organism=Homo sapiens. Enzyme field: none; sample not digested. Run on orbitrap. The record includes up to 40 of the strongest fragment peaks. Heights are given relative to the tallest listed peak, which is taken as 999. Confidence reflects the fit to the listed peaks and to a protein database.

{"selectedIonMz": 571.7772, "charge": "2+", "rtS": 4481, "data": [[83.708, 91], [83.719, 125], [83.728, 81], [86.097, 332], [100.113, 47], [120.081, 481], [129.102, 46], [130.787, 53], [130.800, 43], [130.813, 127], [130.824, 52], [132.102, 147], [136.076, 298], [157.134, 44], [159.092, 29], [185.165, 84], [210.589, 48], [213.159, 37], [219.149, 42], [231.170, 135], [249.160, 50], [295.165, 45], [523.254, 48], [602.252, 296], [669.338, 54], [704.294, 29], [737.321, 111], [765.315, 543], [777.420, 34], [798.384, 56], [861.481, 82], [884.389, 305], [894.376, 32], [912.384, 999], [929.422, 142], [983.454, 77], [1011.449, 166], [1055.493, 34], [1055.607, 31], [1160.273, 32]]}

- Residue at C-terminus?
  Leucine or isoleucine, L/I.

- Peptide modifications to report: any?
  Nope.

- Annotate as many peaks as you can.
  132.102	y1 +L
231.170	y2 +V
602.252	b5
765.315	b6 +Y
912.384	b7 +F
1011.449	b8 +V
213.159	y2-H2O
894.376	b7-H2O
737.321	a6
884.389	a7
983.454	a8
86.097	imm. L/I
120.081	imm. F
136.076	imm. Y

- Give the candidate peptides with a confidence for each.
  ERSNDYFVL
Confidence in the match: 99%
Lower-ranked matches: none

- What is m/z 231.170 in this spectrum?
  That peak, m/z 231.170, is y2: the last 2 residues (VL), charge 1+.

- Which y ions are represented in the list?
  y1 and y2.

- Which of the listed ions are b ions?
  b5, b6, b7 and b8.

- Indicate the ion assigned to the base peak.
  What appears at m/z 912.384 is b7, namely the first 7 residues (ERSNDYF), charge 1+.